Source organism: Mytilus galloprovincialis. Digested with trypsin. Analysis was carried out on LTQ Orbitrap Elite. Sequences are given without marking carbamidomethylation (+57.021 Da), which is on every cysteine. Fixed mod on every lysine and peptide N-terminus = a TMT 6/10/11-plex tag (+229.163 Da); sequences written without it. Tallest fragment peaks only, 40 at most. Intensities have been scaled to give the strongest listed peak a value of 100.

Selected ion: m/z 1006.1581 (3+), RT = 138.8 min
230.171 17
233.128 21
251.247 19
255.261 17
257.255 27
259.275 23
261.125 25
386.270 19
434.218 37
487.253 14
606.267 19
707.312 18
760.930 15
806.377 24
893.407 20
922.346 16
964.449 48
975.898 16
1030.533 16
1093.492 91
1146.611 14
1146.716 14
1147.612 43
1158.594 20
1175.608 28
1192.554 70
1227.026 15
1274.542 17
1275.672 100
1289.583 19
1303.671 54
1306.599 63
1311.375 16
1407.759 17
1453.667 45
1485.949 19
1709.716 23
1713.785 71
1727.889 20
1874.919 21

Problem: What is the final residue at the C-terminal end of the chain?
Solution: R, arginine.

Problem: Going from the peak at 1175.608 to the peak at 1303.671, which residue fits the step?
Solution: Between the peaks lies a gap of 128.063, matching glutamine (Q), for which the residue mass is 128.059.

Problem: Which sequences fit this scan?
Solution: RYPAGLCQQPYFNVEASVTGDCVR, 0.99

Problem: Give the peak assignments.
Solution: 1275.672: a9+, 1093.492: y10+, 1713.785: y15+, 1192.554: y11+, 1306.599: y12+, 1303.671: b9+, 964.449: y9+, 1453.667: y13+, 1147.612: a8+, 434.218: y3+, 1175.608: b8+, 261.125: internal YP, 806.377: y7+, 233.128: internal YP-CO, 893.407: y8+, 1158.594: b8-NH3+, 1289.583: y12-NH3+, 606.267: y5+, 386.270: b1+, 707.312: y6+, 230.171: cleaved tag, 1030.533: b7-NH3+

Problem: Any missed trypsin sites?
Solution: The peptide has 1, after R1.

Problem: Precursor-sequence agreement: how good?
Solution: With a calculated m/z of 1006.1584, the error comes to -0.3 ppm.

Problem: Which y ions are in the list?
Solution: y3, y5, y6, y7, y8, y9, y10, y11, y12, y13 and y15.